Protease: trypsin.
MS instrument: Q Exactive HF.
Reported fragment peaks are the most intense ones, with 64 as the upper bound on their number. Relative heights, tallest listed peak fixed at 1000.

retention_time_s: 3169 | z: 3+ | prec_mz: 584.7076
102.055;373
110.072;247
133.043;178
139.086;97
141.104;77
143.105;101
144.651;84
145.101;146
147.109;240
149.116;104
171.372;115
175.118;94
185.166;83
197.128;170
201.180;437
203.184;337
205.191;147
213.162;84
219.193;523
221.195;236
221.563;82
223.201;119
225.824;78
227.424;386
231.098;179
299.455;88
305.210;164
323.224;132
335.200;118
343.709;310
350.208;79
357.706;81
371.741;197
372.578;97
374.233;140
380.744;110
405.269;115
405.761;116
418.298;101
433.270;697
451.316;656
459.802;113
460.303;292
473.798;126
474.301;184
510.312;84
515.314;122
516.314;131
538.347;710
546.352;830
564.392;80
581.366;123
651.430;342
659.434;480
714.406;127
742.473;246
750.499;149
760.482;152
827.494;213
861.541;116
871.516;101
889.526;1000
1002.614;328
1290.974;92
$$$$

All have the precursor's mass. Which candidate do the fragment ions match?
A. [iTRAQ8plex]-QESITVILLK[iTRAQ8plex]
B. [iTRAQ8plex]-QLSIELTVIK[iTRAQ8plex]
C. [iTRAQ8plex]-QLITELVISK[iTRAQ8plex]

It is C, [iTRAQ8plex]-QLITELVISK[iTRAQ8plex].

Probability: 99%
Fragment matches: y1 at 451.316; y2 at 538.347; y3 at 651.430; y4 at 750.499; b1 at 433.270; b2 at 546.352; b3 at 659.434; b4 at 760.482; b5 at 889.526; b6 at 1002.614; b4-H2O at 742.473; b5-H2O at 871.516; internal-TE at 231.098; Imm-E at 102.055; intact tag at 305.210